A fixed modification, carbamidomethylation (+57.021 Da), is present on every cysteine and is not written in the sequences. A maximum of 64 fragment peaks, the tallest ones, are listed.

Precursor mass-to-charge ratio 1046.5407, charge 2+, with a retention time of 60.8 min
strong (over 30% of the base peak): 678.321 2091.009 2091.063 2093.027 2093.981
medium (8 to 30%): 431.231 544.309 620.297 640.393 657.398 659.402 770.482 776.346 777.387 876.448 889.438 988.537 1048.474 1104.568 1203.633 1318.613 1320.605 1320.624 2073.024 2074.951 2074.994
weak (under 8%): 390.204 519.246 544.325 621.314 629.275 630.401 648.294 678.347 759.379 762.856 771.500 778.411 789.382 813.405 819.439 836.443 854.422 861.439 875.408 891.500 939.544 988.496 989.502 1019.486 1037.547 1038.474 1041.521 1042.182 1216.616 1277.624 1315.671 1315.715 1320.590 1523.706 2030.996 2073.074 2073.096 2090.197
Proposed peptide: FLEEEQLVDLVVGPDAYR
Confidence: 99%
Other contenders: -
Molecular formula: C95H146N22O31; Mass error: +6.9 ppm; Share of listed intensity explained: 29%; Backbone bonds with an ion: 9 of 17; Protein: tRNA-2-methylthio-N(6)-dimethylallyladenosine synthase (miaB, A0A3M7LDP1); Order not shown by the fragments: F1-E3, D9-L10, G13-R18
Assignments: 678.321 -> y6; 777.387 -> y7; 876.448 -> y8; 1104.568 -> y10; 1203.633 -> y11; 390.204 -> b3; 519.246 -> b4; 648.294 -> b5; 776.346 -> b6; 889.438 -> b7; 988.496 -> b8; 1216.616 -> b10; 1315.671 -> b11; 759.379 -> y7-H2O; 778.411 -> y14-H2O^2; 620.297 -> a5; 861.439 -> a7; 1037.547 -> p-H2O^2; 989.502 -> b8 isotope

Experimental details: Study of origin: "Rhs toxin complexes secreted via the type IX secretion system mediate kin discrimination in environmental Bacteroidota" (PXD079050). Origin (species): Chryseobacterium nematophagum. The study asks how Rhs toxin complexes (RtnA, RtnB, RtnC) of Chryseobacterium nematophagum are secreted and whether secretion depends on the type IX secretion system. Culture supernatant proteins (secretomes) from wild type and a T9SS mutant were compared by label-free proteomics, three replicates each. Recorded for this sample: material: culture supernatant (secreted proteins); time: overnight culture; extract: TCA precipitation. Proteolytic enzyme: trypsin. Recorded on timsTOF HT.